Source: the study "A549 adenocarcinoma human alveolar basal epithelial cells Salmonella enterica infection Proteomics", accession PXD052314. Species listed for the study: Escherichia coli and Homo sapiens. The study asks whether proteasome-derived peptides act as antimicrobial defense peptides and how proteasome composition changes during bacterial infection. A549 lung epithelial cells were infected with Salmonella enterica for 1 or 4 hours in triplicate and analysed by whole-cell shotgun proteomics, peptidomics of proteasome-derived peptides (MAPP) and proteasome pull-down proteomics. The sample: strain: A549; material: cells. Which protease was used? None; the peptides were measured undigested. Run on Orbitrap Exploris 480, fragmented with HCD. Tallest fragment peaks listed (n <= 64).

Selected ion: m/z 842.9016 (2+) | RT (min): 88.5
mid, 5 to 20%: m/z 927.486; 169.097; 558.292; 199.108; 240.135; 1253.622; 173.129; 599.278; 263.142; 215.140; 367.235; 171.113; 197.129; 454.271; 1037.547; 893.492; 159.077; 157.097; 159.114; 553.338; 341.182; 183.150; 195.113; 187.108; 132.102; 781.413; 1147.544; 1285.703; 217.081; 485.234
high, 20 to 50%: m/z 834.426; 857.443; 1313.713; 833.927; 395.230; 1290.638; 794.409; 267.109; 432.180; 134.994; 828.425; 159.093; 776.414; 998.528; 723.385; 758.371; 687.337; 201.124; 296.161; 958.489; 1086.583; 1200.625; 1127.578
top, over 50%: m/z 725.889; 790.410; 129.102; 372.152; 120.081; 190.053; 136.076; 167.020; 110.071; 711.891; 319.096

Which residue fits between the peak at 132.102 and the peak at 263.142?
The residue matching the gap of 131.040 is methionine (M), residue mass 131.040.

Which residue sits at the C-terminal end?
L/I, that is, leucine or isoleucine.

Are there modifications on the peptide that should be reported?
Yes, this peptide has acetylation on the N-terminus and oxidation on M1.

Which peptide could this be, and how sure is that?
[+42.0106]-M[+15.9949]ELSESVQKGFQML (confidence 99%)

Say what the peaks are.
m/z 120.081: imm. F
m/z 190.053: b1
m/z 319.096: b2
m/z 834.426: y7-NH3
m/z 432.180: b3
m/z 723.385: y6
m/z 1253.622: y11
m/z 263.142: y2
m/z 1037.547: y9
m/z 132.102: y1

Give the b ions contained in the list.
b1, b2 and b3.

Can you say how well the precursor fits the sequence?
m/z (calc) = 842.8997; error = +2.3 ppm.